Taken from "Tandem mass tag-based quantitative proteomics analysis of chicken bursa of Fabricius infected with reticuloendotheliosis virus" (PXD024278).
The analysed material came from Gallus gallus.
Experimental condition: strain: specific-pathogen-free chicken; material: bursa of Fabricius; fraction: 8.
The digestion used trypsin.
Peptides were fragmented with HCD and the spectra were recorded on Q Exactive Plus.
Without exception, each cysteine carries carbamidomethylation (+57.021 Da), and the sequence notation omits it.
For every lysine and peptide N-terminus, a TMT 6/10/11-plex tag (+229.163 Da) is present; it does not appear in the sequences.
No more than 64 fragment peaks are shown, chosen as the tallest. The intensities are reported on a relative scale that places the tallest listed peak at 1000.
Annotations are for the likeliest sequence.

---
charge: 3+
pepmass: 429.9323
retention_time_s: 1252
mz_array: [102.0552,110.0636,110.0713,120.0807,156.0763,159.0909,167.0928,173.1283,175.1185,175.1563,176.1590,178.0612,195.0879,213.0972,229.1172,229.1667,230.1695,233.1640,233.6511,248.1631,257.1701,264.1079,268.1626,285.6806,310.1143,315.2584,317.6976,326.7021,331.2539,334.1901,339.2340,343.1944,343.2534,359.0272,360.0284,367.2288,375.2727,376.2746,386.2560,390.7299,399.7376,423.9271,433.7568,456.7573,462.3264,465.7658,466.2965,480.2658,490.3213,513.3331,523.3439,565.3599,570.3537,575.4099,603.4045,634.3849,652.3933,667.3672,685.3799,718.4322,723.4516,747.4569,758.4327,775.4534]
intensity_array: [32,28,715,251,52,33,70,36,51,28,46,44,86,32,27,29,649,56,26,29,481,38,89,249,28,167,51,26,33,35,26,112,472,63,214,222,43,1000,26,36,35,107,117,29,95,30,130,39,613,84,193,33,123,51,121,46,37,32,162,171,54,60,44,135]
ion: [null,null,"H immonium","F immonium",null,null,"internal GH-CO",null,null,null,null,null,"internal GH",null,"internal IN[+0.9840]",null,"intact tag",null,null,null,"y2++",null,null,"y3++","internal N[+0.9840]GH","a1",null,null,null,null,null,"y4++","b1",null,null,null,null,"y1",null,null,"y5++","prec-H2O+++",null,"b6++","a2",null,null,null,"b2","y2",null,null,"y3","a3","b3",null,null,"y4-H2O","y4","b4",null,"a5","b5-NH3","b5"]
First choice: IFIN[+0.9840]GHK
Certainty: almost certain
Theoretical neutral mass: 1286.7753 Da
Precursor error: -0.1 ppm
Share of listed intensity explained: 75%
Bond coverage: 6 of 6
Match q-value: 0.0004
Source protein: MORC family CW-type zinc finger 1 (MORC1, A0A8V0ZMR2)
Organism: Gallus gallus
Measured neutral mass: 1286.775 Da